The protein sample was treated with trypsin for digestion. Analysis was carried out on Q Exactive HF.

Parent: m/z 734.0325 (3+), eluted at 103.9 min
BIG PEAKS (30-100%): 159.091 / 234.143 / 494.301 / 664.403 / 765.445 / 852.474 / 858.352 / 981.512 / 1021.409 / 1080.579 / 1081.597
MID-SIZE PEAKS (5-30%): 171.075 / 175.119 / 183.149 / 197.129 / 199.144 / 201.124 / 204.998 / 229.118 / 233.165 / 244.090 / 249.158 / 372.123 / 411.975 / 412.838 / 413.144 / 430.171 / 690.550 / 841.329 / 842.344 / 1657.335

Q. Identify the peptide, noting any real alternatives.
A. WNEVEAEYVVESTGLFLSK
Probability correct: 99%

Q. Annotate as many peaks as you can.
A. imm(W) (159.091), int(VV) (199.144), int(EV) (229.118), y2 (234.143), int(NE) (244.090), b3-NH3 (413.144), b3 (430.171), y4 (494.301), y6 (664.403), y7 (765.445), b7-NH3 (841.329), y8 (852.474), b7 (858.352), y9 (981.512), b8 (1021.409), y10 (1080.579)

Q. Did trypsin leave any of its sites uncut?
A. No missed sites.